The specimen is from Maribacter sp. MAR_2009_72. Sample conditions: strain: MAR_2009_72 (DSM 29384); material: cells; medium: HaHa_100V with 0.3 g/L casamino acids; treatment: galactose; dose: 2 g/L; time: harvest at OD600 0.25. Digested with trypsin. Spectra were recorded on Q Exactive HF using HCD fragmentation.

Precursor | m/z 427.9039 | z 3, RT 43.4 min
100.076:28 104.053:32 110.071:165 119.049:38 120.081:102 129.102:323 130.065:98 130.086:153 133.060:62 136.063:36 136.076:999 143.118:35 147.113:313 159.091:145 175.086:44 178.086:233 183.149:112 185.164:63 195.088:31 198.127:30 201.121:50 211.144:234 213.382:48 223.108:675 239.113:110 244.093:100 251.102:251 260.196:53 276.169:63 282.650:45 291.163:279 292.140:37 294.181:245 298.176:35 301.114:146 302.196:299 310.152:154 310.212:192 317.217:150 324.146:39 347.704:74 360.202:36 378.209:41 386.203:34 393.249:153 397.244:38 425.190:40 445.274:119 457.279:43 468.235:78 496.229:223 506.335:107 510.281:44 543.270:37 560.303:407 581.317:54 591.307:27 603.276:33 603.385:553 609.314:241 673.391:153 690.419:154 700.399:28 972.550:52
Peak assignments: 147.113 (y1) | 260.196 (y2) | 317.217 (y3) | 445.274 (y4) | 560.303 (y5) | 673.391 (y6) | 972.550 (y8) | 310.152 (b3) | 496.229 (b4) | 609.314 (b5) | 129.102 (y1-18) | 130.086 (y1-17) | 292.140 (b3-18) | 591.307 (b5-18) | 468.235 (a4) | 581.317 (a5) | 301.114 (DQG internal) | 425.190 (THW internal) | 110.071 (imm H) | 159.091 (imm W)
Best hit: ATHWLIDQGIK
Estimated confidence: secure, 99%
Formula: C59H92N16O16 | Mass error: +1.7 ppm | Intensity explained: 34% | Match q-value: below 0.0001 | Order not fixed by the main ion series: A1-H3
Looks chimeric with: YSPLVFK (2+), giving 251.102 (b2) | 294.181 (y2) | 393.249 (y3) | 506.335 (y4) | 603.385 (y5) | 690.419 (y6)